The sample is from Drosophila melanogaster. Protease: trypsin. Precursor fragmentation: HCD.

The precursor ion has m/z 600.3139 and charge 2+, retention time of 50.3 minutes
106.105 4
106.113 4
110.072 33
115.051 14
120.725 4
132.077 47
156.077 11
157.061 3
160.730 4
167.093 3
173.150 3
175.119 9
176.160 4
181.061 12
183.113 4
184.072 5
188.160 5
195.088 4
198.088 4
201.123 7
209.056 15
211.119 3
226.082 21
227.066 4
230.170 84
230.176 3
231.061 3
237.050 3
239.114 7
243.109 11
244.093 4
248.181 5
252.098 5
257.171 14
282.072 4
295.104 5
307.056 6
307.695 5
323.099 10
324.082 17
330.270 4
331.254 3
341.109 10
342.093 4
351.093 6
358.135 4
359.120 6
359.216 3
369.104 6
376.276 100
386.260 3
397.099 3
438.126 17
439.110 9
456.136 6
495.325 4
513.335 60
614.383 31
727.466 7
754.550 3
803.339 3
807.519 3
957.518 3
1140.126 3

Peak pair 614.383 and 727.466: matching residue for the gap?
The interval measures 113.083 and matches leucine or isoleucine (L/I), residue mass 113.084.

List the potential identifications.
NQDDLTHK[TMT6plex]
Est. probability: 99%

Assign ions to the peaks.
376.276  y_1
513.335  y_2
614.383  y_3
727.466  y_4
957.518  y_6
243.109  b_2
358.135  b_3
495.325  y_2-H2O
226.082  b_2-NH3
341.109  b_3-NH3
456.136  b_4-NH3
211.119  int(TH-CO)
231.061  int(DD)
239.114  int(TH)
244.093  int(QD)
359.120  int(QDD)
110.072  H immonium
230.170  cleaved tag

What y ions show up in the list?
y1, y2, y3, y4 and y6.

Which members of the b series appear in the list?
b2 and b3.

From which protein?
DNA-directed RNA polymerase II subunit RPB1 (Polr2A, P04052), residues 264 to 271; it is shared, with other genes numbering 1.